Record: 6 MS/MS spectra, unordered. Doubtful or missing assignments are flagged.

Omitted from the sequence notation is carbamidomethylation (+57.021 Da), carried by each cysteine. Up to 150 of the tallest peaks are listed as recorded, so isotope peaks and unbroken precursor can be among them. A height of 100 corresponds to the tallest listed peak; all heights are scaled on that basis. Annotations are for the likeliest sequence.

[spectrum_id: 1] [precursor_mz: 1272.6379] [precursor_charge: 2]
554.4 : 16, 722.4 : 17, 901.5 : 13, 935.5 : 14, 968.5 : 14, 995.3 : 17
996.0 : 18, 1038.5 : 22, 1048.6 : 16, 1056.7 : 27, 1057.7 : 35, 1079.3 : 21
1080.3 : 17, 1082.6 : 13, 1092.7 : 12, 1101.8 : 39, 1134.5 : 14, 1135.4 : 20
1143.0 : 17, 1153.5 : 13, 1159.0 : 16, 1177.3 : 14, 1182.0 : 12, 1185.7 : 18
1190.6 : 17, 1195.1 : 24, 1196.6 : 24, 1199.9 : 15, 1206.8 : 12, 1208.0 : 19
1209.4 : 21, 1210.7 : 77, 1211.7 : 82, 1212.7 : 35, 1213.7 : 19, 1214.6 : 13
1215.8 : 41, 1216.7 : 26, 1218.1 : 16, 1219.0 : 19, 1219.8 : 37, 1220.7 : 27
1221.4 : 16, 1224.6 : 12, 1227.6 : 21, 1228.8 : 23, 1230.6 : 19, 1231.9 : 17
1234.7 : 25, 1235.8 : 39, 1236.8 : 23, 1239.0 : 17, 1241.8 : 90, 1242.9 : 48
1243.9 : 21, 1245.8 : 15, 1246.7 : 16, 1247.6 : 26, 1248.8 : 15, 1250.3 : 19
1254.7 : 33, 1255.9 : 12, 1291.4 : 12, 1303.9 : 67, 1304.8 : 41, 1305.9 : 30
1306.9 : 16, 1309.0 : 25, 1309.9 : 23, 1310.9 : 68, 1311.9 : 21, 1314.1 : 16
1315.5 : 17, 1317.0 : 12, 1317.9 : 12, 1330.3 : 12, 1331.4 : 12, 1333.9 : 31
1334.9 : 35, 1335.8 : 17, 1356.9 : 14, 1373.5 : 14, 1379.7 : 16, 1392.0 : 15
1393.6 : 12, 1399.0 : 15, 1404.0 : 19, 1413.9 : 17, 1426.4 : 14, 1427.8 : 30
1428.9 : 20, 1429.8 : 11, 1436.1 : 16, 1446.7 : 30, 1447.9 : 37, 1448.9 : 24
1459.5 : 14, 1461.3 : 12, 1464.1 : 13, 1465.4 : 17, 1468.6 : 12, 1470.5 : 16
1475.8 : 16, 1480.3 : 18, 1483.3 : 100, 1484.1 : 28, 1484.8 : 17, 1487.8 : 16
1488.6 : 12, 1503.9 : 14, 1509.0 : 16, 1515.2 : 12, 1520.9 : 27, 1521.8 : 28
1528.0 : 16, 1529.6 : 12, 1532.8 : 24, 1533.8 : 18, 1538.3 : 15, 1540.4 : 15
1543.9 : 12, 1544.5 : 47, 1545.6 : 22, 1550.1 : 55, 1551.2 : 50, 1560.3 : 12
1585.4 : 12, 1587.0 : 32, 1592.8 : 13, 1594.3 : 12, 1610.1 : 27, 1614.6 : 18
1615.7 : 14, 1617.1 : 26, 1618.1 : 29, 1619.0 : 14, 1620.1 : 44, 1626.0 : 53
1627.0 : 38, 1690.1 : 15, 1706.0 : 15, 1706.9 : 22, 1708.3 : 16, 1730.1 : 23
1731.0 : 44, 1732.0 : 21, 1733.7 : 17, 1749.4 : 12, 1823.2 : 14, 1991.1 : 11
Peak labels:
722.4	y6
968.5	y8
1211.7	y11
1310.9	y12
1447.9	y13
1618.1	y15
1731.0	y16
1101.8	y21^2
1234.7	b12
1333.9	b13
1823.2	b18
1706.0	b17-H2O
1706.9	b17-NH3
1212.7	y11 iso1
1311.9	y12 iso1
1448.9	y13 iso1
1619.0	y15 iso1
1732.0	y16 iso1
Best candidate: LNDLVGSDIGLHVGAN[Deamidated]FVTSFPDR
Match confidence: 0.45
Lower-ranked matches: LNDLVGSDIGLHVGANFVTSFPDR selected as M+1 (confidence 0.20)
The 1 Da shift has two readings: isotope or deamidation.

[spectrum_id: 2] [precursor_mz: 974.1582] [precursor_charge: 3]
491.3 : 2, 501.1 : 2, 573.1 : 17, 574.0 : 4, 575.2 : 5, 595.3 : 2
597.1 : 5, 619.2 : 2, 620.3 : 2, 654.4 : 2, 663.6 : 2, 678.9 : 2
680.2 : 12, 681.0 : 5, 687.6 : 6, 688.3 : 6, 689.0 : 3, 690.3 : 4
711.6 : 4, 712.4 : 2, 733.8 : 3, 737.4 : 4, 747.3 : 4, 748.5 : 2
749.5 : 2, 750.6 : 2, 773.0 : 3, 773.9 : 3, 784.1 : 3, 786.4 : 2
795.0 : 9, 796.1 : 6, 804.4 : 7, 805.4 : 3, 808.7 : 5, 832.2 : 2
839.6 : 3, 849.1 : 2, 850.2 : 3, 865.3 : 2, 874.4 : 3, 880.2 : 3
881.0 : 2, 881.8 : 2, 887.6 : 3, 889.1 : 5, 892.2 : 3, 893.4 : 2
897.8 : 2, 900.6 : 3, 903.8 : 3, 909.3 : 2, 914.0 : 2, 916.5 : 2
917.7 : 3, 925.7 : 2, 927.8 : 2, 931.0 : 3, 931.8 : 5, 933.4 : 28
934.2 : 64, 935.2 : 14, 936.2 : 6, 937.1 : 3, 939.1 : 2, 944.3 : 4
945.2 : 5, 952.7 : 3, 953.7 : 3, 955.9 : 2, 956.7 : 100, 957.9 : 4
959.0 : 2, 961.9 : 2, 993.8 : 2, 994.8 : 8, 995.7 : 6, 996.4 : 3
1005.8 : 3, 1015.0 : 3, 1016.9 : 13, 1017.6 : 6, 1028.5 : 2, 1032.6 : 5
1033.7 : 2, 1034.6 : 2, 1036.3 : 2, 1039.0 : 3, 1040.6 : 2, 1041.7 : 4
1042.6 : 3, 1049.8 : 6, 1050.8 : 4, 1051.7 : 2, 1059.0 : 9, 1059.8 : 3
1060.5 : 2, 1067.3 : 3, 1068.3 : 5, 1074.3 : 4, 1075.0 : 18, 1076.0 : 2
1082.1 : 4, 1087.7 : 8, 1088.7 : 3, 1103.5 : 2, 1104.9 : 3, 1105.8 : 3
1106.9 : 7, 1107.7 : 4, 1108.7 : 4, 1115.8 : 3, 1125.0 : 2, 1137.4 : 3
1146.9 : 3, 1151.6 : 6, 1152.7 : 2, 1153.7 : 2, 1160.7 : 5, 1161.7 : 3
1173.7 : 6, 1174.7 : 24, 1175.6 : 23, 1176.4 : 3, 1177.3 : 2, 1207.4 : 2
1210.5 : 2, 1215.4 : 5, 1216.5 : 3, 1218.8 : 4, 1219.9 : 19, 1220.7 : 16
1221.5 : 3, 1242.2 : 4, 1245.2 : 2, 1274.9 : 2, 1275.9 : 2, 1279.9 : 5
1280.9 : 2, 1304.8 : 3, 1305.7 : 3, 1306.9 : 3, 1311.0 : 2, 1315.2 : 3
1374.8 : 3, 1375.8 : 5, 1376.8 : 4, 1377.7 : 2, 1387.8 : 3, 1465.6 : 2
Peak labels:
491.3	y5
619.2	y7
690.3	y8
747.3	y9
804.4	y10
933.4	y11
1103.5	y13
1375.8	y17
839.6	b9
1059.0	b23^2
680.2	y17-NH3^2
805.4	y10 iso1
1376.8	y17 iso1
Best candidate: SAAAAEKPLPLPQAQAAGSGAVEGGAGAEAGSK selected as M+1
Match confidence: 0.75
Lower-ranked matches: SAAAAEKPLPLPQAQ[Deamidated]AAGSGAVEGGAGAEAGSK (confidence 0.05); SAAAAEKPLPLPQ[Deamidated]AQAAGSGAVEGGAGAEAGSK (confidence 0.05)

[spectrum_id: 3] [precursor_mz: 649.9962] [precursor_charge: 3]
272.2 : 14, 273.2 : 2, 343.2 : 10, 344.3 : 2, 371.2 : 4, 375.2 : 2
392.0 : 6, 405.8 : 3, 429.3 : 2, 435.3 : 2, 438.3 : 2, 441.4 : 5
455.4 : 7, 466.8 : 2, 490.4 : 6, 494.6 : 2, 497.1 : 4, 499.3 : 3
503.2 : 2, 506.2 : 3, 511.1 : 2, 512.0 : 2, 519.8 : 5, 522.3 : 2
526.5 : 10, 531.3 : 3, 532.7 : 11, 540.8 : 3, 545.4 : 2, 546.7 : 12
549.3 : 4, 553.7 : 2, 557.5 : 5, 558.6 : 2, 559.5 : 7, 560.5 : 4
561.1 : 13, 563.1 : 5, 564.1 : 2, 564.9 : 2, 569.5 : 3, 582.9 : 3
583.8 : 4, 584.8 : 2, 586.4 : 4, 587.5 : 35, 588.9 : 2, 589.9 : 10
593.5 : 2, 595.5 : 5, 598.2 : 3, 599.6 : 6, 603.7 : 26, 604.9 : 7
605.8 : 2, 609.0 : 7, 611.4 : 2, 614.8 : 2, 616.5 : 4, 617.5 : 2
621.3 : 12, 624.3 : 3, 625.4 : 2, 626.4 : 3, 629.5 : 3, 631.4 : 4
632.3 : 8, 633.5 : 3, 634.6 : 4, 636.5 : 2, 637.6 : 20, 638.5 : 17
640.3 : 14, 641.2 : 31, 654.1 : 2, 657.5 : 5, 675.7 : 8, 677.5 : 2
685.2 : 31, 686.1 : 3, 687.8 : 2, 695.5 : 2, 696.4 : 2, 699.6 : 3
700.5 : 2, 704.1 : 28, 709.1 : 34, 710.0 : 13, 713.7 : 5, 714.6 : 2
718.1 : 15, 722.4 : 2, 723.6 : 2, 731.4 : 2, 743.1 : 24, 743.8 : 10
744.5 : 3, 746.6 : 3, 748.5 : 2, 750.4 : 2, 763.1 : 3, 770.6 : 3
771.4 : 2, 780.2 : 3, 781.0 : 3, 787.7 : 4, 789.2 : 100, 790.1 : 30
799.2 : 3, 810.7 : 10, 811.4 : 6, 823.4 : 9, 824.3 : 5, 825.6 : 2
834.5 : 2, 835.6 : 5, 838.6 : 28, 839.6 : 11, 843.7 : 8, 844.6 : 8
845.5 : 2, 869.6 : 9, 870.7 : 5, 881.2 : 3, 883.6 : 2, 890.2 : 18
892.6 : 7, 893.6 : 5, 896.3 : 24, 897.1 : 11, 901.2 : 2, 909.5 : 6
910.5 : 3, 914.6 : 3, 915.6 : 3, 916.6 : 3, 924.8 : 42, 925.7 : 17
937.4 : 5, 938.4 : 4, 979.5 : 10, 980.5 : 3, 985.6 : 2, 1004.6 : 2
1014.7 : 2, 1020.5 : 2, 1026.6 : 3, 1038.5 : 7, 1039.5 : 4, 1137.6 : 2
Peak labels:
834.5	y6
1020.5	y8
709.1	y12^2
789.2	y13^2
526.5	y13^3
838.6	y14^2
896.3	y15^2
924.8	y16^2
272.2	b3
371.2	b4
531.3	b5
731.4	b7
343.2	a4
Best candidate: VGDVCISPVSVNWVCKK selected as M+1
Match confidence: 0.65
Lower-ranked matches: -

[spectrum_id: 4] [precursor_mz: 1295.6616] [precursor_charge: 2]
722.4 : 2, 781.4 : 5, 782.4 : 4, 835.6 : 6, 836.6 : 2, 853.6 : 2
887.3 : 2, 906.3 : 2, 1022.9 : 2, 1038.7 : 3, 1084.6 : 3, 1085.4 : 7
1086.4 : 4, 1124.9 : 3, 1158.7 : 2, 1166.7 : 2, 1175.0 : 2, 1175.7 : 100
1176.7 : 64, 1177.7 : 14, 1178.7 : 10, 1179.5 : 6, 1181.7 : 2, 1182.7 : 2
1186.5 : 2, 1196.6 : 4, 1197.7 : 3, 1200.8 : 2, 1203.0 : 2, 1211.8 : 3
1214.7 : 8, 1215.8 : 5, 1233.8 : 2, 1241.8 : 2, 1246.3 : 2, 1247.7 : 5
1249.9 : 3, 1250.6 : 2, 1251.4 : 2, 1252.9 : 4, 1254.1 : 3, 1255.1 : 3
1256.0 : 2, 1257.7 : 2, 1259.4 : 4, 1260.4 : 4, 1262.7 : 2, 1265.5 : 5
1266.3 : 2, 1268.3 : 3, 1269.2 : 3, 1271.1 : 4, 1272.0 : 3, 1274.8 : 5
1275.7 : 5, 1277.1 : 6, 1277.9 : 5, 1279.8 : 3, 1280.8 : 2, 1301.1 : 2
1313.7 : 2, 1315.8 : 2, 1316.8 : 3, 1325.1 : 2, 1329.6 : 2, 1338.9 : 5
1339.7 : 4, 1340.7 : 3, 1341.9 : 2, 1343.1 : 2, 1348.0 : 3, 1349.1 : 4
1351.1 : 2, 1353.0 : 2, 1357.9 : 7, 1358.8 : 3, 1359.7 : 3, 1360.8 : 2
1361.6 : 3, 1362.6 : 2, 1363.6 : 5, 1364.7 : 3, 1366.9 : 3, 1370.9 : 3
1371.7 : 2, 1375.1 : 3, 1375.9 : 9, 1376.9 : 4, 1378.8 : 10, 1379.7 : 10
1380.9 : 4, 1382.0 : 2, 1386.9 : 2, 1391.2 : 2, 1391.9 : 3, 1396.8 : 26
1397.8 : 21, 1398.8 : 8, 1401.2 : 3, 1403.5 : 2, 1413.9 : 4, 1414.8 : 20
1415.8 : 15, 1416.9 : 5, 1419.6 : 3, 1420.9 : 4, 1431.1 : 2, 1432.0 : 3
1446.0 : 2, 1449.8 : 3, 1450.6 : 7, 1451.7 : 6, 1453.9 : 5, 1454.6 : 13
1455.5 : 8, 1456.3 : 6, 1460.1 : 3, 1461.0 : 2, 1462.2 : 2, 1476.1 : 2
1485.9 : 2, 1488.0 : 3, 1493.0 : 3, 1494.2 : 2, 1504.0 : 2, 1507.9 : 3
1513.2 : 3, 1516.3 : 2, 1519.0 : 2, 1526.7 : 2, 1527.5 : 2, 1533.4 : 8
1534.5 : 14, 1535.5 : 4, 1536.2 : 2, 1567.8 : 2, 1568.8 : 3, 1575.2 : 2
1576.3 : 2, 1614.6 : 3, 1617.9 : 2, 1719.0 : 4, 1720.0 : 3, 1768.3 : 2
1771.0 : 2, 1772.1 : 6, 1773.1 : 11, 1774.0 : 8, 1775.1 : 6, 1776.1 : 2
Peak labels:
722.4	y6
835.6	y7
1175.7	y10
1274.8	y11
1375.9	y12
1617.9	y14
1719.0	y15
1214.7	b11
1315.8	b12
1414.8	b13
853.6	b8-H2O
1396.8	b13-H2O
836.6	y7 iso1
1176.7	y10 iso1
1215.8	b11 iso1
1275.7	y11 iso1
1316.8	b12 iso1
1376.9	y12 iso1
1415.8	b13 iso1
1720.0	y15 iso1
Best candidate: SLVEVLTETNQTVPGWLQNYAAR selected as M+1
Match confidence: 0.80
Lower-ranked matches: -

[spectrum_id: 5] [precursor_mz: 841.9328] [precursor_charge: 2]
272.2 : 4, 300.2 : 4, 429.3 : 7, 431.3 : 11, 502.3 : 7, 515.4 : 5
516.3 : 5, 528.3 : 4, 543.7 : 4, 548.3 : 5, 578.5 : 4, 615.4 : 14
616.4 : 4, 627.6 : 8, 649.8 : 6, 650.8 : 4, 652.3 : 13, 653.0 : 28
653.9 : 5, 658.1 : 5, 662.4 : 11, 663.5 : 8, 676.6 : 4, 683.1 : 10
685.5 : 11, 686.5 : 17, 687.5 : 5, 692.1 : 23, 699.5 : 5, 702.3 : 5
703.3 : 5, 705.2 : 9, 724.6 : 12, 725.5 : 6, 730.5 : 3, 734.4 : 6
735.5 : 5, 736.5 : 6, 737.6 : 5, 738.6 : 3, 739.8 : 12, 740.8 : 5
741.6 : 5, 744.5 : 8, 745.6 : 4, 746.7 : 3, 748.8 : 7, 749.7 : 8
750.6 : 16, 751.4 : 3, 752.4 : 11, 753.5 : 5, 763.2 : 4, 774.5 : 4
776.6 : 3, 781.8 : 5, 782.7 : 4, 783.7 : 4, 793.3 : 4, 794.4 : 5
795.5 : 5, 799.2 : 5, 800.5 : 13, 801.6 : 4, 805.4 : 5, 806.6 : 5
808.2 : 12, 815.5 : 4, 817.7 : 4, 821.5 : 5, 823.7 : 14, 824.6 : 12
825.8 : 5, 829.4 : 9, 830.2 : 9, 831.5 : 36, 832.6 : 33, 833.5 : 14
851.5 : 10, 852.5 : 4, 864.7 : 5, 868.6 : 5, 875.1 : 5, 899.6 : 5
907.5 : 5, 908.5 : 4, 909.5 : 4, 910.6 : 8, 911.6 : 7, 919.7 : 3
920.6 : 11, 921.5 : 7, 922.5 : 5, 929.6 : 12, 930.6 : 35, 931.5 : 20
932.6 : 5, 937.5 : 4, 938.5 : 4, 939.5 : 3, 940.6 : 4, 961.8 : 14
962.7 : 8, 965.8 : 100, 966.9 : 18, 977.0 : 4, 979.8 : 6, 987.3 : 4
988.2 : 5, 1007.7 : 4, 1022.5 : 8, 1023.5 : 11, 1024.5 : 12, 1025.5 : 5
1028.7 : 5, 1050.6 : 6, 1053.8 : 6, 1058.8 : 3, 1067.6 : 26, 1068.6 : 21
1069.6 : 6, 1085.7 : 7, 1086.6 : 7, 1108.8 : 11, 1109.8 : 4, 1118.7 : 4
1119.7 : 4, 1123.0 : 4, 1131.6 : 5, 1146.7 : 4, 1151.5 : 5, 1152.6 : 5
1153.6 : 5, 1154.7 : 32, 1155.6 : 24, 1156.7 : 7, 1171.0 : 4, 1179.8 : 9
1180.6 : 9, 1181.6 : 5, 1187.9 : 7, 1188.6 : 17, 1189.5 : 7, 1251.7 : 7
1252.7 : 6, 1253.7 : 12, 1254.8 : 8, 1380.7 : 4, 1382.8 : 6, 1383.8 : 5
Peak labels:
431.3	y4
502.3	y5
744.5	y7
831.5	y8
930.6	y9
1154.7	y11
1253.7	y12
1382.8	y13
692.1	y13^2
300.2	b2
429.3	b3
528.3	b4
752.4	b6
851.5	b7
938.5	b8
1251.7	b11
683.1	y13-H2O^2
734.4	b6-H2O
920.6	b8-H2O
272.2	a2
615.4	b5 or y6
1067.6	y10 or b9
745.6	y7 iso1
753.5	b6 iso1
852.5	b7 iso1
921.5	b8-H2O iso1
931.5	y9 iso1
1155.6	y11 iso1
1252.7	b11 iso1
1254.8	y12 iso1
1383.8	y13 iso1
Best candidate: WLEVSHVSELAGAQR selected as M+1
Match confidence: 0.99
Lower-ranked matches: -
Modifications: none; Matched intensity: 29%; Cleavages seen: 8 of 14

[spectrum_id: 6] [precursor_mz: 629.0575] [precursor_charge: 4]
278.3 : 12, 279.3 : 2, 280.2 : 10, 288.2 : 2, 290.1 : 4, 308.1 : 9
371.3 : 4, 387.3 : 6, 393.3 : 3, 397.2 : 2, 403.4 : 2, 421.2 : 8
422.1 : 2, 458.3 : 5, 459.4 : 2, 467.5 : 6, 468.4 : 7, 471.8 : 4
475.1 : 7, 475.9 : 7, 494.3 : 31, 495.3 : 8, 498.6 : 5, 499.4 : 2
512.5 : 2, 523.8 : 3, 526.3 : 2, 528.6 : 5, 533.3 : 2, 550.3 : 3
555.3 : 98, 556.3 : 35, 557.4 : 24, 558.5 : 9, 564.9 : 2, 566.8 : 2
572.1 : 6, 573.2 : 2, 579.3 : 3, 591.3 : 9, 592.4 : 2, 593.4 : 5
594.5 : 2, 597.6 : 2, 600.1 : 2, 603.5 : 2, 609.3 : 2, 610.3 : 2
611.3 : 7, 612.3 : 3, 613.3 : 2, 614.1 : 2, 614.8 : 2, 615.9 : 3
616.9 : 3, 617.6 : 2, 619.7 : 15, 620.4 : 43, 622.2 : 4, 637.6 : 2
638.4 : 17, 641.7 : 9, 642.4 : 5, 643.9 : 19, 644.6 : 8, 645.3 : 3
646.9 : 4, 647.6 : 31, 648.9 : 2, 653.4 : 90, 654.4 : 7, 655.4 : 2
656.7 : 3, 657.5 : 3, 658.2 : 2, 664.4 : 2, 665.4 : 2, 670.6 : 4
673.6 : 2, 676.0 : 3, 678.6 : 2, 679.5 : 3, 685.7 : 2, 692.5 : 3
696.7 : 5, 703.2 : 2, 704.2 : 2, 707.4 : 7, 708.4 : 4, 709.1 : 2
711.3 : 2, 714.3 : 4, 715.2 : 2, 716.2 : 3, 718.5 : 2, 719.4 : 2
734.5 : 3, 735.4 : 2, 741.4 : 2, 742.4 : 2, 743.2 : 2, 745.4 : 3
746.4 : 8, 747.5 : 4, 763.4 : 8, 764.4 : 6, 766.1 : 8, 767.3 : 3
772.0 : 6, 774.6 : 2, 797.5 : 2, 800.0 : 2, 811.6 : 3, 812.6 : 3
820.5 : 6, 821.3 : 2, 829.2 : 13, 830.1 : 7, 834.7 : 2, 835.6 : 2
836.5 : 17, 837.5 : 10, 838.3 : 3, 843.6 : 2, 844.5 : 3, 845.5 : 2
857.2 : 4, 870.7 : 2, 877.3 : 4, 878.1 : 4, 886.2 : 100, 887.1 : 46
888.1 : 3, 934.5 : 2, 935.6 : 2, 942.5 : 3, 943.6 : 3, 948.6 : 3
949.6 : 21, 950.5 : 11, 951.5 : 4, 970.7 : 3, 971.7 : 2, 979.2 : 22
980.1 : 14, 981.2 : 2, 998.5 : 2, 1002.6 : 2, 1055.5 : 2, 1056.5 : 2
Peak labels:
290.1	y2
555.3	y5
278.3	y5^2
942.5	b8
1055.5	b9
886.2	b15^2
979.2	b16^2
653.4	b16^3
591.3	b15^3 or y10-H2O^2
763.4	b13-NH3^2 or b13-H2O^2
829.2	b14^2 or b7
556.3	y5 iso1
Best candidate: RIVEDSEILKEDDNNWPAPDR selected as M+2
Match confidence: 0.95
Lower-ranked matches: -
Modifications: none; Matched intensity: 35%; Cleavages seen: 5 of 20

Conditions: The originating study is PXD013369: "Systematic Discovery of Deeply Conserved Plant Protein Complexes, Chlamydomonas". Species sampled: Chlamydomonas reinhardtii. Sample conditions: run type: fraction series; strain: UTEX 2337 (cell wall-less); material: whole cells; extract: nuclear extract (CelLytic PN kit); method: size exclusion fractionation (BioSep-SEC-s4000), Orbitrap Fusion; fraction: 34. Digestion: trypsin. Fragment tolerance: 0.5 m/z.